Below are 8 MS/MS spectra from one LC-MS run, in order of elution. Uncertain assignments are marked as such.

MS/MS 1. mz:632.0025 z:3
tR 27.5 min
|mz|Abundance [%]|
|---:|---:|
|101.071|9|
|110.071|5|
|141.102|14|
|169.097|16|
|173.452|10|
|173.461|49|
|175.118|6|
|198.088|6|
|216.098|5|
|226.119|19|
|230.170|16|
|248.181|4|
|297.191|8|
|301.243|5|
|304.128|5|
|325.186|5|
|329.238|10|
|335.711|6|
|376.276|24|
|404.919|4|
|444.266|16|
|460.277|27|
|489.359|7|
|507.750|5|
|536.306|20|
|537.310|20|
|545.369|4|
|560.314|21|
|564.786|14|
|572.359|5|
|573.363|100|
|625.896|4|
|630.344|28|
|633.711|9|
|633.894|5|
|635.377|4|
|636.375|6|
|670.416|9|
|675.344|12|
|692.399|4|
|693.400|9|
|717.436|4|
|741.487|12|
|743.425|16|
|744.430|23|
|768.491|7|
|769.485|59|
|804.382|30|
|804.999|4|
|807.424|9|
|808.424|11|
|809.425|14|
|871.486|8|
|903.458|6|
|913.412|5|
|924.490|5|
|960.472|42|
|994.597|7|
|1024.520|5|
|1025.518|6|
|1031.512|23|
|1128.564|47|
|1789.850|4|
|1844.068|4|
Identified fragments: 376.28 y1 +K[TMT6plex], 536.31 y2 +C[Carbamidomethyl], 635.38 y3 +V, 692.40 y4 +G, 807.42 y5 +N[Deamidated], 329.24 b1 +[TMT6plex]-V, 444.27 b2 +D, 630.34 b3 +W, 743.43 b4 +L, 871.49 b5 +Q, 301.24 a1, 101.07 Q immonium, 230.17 intact tag, 537.31 y2 13C, 636.38 y3 13C, 693.40 y4 13C, 744.43 b4 13C, 808.42 y5 13C
Top hit: [TMT6plex]-VDWLQSQN[Deamidated]GVC[Carbamidomethyl]K[TMT6plex] as its M+1 isotope
Confidence: probable
Modifications: a TMT 6/10/11-plex tag on the N-terminus, deamidation on N8, carbamidomethylation on C11 and a TMT 6/10/11-plex tag on K12
Protein match: A-kinase anchor protein 3 (AKAP3, O75969)
Neutral mass: 1892.986 Da (M+1 peak)

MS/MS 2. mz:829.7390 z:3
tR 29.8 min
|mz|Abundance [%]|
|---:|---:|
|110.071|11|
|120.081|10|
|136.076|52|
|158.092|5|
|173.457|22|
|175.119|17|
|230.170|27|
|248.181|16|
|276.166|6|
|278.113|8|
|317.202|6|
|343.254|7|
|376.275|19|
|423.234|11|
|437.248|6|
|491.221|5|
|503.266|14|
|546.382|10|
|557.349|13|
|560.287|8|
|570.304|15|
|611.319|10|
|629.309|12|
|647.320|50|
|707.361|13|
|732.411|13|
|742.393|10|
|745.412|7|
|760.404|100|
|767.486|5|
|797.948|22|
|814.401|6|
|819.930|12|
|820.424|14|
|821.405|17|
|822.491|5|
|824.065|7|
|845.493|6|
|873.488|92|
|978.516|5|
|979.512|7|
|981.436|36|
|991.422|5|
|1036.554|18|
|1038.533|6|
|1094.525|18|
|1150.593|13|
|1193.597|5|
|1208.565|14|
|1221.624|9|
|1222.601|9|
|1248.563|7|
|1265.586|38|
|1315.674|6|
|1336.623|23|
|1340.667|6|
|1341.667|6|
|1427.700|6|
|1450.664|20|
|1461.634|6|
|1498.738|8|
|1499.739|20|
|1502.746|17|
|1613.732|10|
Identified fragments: 175.12 y1 +R, 276.17 y2 +T, 423.23 y3 +F, 570.30 y4 +F, 707.36 y5 +H, 821.41 y6 +N, 981.44 y7 +C[Carbamidomethyl], 491.22 y7(2+), 1094.53 y8 +I, 1208.57 y9 +N, 1265.59 y10 +G, 1336.62 y11 +A, 1450.66 y12 +N, 1613.73 y13 +Y, 503.27 b3 +[TMT6plex]-ASD, 560.29 b4 +G, 647.32 b5 +S, 760.40 b6 +L, 873.49 b7 +L, 1036.55 b8 +Y, 1150.59 b9 +N, 1221.62 b10 +A, 158.09 y1-NH3, 1248.56 y10-NH3, 629.31 b5-H2O, 742.39 b6-H2O, 732.41 a6, 845.49 a7, 278.11 internal YN, 110.07 H immonium, 120.08 F immonium, 136.08 Y immonium, 230.17 intact tag
Top hit: [TMT6plex]-ASDGSLLYNAGNIC[Carbamidomethyl]NHFFTR as its M+1 isotope
Confidence: confident
Modifications: a TMT 6/10/11-plex tag on the N-terminus and carbamidomethylation on C14
Protein match: UDP-N-acetylhexosamine pyrophosphorylase-like protein 1 (UAP1L1, Q3KQV9)
Neutral mass: 2486.195 Da (M+1 peak)

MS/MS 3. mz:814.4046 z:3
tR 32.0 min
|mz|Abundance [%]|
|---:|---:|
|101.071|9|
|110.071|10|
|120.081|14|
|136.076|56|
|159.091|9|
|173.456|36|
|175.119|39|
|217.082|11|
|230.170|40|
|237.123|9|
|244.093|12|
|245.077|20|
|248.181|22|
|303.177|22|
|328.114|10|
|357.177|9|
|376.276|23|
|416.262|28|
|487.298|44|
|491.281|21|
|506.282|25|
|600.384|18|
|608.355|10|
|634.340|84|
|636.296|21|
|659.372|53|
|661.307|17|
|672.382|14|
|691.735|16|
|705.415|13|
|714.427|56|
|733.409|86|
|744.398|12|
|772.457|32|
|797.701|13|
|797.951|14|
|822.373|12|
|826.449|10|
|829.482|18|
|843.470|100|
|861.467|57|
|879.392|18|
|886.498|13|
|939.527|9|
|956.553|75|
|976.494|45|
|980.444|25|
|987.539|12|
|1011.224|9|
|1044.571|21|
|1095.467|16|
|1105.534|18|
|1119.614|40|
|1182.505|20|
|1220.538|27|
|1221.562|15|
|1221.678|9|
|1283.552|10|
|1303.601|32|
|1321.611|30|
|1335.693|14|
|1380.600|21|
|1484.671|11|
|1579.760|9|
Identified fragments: 175.12 y1 +R, 303.18 y2 +Q, 416.26 y3 +I, 487.30 y4 +A, 600.38 y5 +L, 714.43 y6 +N, 843.47 y7 +E, 956.55 y8 +L, 1119.61 y9 +Y, 1335.69 y11 +DT, 1579.76 y13 +DE, 506.28 b2 +[TMT6plex]-FE, 634.34 b3 +Q, 733.41 b4 +V, 861.47 b5 +Q, 976.49 b6 +D, 1105.53 b7 +E, 1321.61 b9 +DT, 1484.67 b10 +Y, 826.45 y7-NH3, 939.53 y8-NH3, 1303.60 b9-H2O, 705.42 a4, 217.08 internal DT, 244.09 internal QD, 245.08 internal DE, 357.18 internal EQV, 101.07 Q immonium, 120.08 F immonium, 136.08 Y immonium, 230.17 intact tag
Top hit: [TMT6plex]-FEQVQDEDTYLENLAIQR as its M+1 isotope
Confidence: probable
Modifications: a TMT 6/10/11-plex tag on the N-terminus
Protein match: Ankyrin and armadillo repeat-containing protein (ANKAR, Q7Z5J8)
Neutral mass: 2440.192 Da (M+1 peak)

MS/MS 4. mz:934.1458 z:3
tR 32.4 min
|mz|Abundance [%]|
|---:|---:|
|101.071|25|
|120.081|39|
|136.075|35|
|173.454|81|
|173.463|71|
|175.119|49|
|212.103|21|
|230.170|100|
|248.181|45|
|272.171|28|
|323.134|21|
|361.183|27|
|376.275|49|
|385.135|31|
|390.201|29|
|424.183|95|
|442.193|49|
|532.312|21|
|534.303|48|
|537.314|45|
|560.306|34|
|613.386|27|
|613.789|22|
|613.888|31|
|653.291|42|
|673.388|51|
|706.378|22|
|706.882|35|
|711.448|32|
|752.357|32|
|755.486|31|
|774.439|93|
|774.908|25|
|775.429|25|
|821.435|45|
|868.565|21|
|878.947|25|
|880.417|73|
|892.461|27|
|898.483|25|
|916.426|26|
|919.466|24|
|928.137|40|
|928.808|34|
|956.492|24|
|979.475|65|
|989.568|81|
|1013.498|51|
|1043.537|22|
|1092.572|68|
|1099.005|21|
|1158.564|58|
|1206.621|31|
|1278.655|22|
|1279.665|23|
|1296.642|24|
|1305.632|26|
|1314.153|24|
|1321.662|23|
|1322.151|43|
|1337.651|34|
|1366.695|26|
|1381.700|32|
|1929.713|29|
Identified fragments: 175.12 y1 +R, 1381.70 y9, 821.44 y11(2+) +FL, 878.95 y12(2+) +D, 1013.50 y15(2+) +PGD, 390.20 b1 +[TMT6plex]-C[Carbamidomethyl], 560.31 b3 +GI, 673.39 b4 +L, 774.44 b5 +T, 1043.54 b8 +PGD, 1158.56 b9 +D, 1305.63 b10 +F, 532.31 a3, 928.14 parent-NH3(3+), 385.14 internal PGDD, 120.08 F immonium, 230.17 intact tag
Top hit: [TMT6plex]-C[Carbamidomethyl]GILTPGDDFLC[Carbamidomethyl]LEGK[TMT6plex]EFNR as its M+1 isotope
Confidence: probable
Modifications: a TMT 6/10/11-plex tag on the N-terminus, carbamidomethylation on C1, carbamidomethylation on C12 and a TMT 6/10/11-plex tag on K16
Protein match: Plasma membrane calcium-transporting ATPase 4 (ATP2B4, P23634)
Neutral mass: 2799.416 Da (M+1 peak)

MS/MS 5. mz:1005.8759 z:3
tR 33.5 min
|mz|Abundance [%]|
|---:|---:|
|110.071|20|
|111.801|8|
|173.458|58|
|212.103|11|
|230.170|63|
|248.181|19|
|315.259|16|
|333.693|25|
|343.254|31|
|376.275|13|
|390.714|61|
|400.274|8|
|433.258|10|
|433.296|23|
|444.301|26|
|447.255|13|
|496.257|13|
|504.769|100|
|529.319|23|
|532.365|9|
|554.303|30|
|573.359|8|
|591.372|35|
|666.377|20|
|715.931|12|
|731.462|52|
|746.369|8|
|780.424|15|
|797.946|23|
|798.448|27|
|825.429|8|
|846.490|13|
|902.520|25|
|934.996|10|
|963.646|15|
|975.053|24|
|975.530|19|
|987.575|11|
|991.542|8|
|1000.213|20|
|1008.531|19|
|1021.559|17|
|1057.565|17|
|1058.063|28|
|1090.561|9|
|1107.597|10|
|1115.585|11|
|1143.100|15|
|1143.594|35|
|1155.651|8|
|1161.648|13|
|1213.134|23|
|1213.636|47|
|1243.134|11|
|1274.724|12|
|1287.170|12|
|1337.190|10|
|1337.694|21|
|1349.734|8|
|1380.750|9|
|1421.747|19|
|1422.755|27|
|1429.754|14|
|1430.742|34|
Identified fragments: 376.28 y1 +K[TMT6plex], 433.30 y2 +G, 532.37 y3 +V, 731.46 y5 +AQ, 846.49 y6 +N[Deamidated], 975.53 y7 +E, 1090.56 y8 +D, 797.95 y10(2+) +K[TMT6plex]F, 1057.57 y15(2+), 1213.13 y18(2+) +PVD, 1337.19 y20(2+) +TF, 343.25 b1 +[TMT6plex]-I, 444.30 b2 +T, 591.37 b3 +F, 902.52 b6 +PVD, 1421.75 b11, 1143.10 b16(2+), 573.36 b3-H2O, 315.26 a1, 1000.21 parent-NH3(3+), 230.17 intact tag, 798.45 y10(2+) 13C, 1058.06 y15(2+) 13C, 1143.59 b16(2+) 13C, 1213.64 y18(2+) 13C, 1337.69 y20(2+) 13C, 1422.76 b11 13C
Top hit: [TMT6plex]-ITFPVDFVTGDK[TMT6plex]FDEN[Deamidated]AQVGK[TMT6plex]
Confidence: confident
Modifications: a TMT 6/10/11-plex tag on the N-terminus, a TMT 6/10/11-plex tag on K12, deamidation on N16 and a TMT 6/10/11-plex tag on K21
Precursor mass error: -5.0 ppm
Protein match: Phosphoglycerate kinase 2 (PGK2, P07205)
Neutral mass: 3014.606 Da

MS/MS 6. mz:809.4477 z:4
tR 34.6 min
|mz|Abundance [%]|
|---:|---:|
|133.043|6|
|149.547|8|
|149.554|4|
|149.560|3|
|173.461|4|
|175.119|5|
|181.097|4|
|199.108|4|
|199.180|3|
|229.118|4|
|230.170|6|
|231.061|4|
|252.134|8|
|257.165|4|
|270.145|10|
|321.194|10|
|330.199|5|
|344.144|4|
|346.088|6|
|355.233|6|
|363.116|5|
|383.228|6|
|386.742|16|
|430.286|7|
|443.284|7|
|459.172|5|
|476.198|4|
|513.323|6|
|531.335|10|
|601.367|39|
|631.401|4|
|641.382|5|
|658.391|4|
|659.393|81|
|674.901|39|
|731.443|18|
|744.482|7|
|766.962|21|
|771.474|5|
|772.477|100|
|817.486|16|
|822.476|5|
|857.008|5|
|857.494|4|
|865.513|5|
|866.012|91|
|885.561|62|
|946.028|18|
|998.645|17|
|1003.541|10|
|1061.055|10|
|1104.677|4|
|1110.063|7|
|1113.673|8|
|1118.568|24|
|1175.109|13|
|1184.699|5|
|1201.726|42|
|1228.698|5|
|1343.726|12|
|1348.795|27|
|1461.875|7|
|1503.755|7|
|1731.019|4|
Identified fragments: 175.12 y1 +R, 1104.68 y7, 1201.73 y8 +P, 601.37 y8(2+), 1348.80 y9 +F, 674.90 y9(2+), 1461.88 y10 +I, 731.44 y10(2+), 766.96 y11(2+) +A, 817.49 y12(2+) +T, 1731.02 y13 +P, 866.01 y13(2+), 946.03 y14(2+) +C[Carbamidomethyl], 1003.54 y15(2+) +D, 1061.06 y16(2+) +D, 1118.57 y17(2+) +D, 1175.11 y18(2+) +L, 430.29 b2 +[TMT6plex]-SL, 531.34 b3 +T, 659.39 b4 +Q, 772.48 b5 +L, 885.56 b6 +L, 998.65 b7 +L, 1113.67 b8 +D, 1228.70 b9 +D, 1343.73 b10 +D, 1503.76 b11 +C[Carbamidomethyl], 1184.70 y8-NH3, 857.01 y13-H2O(2+), 857.49 y13-NH3(2+), 1110.06 y17-NH3(2+), 513.32 b3-H2O, 641.38 b4-H2O, 631.40 a4, 744.48 a5, 181.10 internal PT-H2O, 199.11 internal PT, 229.12 internal LD, 231.06 internal DD, 252.13 internal PTA-H2O, 270.15 internal PTA, 344.14 internal LDD, 346.09 internal DDD, 355.23 internal QLL, 383.23 internal PTAI, 459.17 internal LDDD, 133.04 C(cam) immonium, 230.17 intact tag
Top hit: [TMT6plex]-SLTQLLLDDDC[Carbamidomethyl]PTAIFPSK[TMT6plex]PFLQR as its M+1 isotope
Confidence: confident
Modifications: a TMT 6/10/11-plex tag on the N-terminus, carbamidomethylation on C11 and a TMT 6/10/11-plex tag on K19
Protein match: Choline transporter-like protein 5 (SLC44A5, Q8NCS7)
Neutral mass: 3233.762 Da (M+1 peak)

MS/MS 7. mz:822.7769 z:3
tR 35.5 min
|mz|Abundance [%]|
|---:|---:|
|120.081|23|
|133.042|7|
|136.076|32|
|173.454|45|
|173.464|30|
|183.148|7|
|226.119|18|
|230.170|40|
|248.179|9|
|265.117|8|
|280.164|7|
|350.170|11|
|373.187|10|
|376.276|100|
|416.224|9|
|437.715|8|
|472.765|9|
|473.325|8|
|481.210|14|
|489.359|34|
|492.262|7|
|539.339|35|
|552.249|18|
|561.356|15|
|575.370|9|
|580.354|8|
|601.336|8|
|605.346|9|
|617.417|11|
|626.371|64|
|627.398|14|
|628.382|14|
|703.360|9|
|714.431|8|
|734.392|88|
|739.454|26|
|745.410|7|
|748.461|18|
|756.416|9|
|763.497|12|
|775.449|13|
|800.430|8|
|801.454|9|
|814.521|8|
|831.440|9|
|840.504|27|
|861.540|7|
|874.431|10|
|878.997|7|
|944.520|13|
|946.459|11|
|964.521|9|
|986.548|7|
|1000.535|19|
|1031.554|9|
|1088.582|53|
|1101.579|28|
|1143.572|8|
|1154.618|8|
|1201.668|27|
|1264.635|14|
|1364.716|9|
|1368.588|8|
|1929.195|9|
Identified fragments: 376.28 y1 +K[TMT6plex], 539.34 y2 +Y, 626.37 y3 +S, 739.45 y4 +L, 840.50 y5 +T, 1000.54 y6 +C[Carbamidomethyl], 1101.58 y7 +T, 1264.64 y8 +Y, 492.26 b2 +[TMT6plex]-DF, 605.35 b3 +L, 734.39 b4 +E, 831.44 b5 +P, 944.52 b6 +L, 1031.55 b7 +S, 1088.58 b8 +G, 1201.67 b9 +L, 1364.72 b10 +Y, 265.12 internal YT, 120.08 F immonium, 133.04 C(cam) immonium, 136.08 Y immonium, 230.17 intact tag
Top hit: [TMT6plex]-DFLEPLSGLYTC[Carbamidomethyl]TLSYK[TMT6plex] as its M+1 isotope
Confidence: confident
Modifications: a TMT 6/10/11-plex tag on the N-terminus, carbamidomethylation on C12 and a TMT 6/10/11-plex tag on K17
Protein match: Zona pellucida-binding protein 2 (ZPBP2, Q6X784)
Neutral mass: 2465.309 Da (M+1 peak)

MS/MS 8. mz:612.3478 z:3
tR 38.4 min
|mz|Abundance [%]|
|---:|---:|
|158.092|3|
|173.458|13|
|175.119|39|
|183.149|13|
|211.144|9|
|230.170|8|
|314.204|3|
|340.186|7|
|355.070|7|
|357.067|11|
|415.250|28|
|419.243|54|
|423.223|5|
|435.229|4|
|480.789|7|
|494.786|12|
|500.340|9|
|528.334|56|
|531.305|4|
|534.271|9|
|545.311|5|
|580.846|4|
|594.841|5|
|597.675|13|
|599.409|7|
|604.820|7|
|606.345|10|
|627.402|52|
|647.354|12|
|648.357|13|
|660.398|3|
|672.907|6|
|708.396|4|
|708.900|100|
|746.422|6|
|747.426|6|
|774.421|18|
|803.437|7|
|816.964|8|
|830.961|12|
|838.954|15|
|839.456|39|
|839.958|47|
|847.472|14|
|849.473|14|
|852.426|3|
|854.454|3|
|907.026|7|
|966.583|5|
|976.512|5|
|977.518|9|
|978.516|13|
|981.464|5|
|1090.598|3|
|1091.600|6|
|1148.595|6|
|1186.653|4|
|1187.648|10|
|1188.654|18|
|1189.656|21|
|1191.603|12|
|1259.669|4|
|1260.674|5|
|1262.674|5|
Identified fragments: no assignments
Top hit: none found
Neutral mass: 1834.022 Da

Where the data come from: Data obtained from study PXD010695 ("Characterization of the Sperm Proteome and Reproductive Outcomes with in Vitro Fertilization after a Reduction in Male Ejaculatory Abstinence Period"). The biological source of the sample is Homo sapiens. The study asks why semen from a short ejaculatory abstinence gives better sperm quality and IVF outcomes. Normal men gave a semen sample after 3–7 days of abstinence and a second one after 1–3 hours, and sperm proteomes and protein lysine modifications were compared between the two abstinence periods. Experimental condition: material: sperm from semen; clinical group: normal. Cleavage enzyme: trypsin. How were the spectra acquired? On Orbitrap Fusion, using HCD.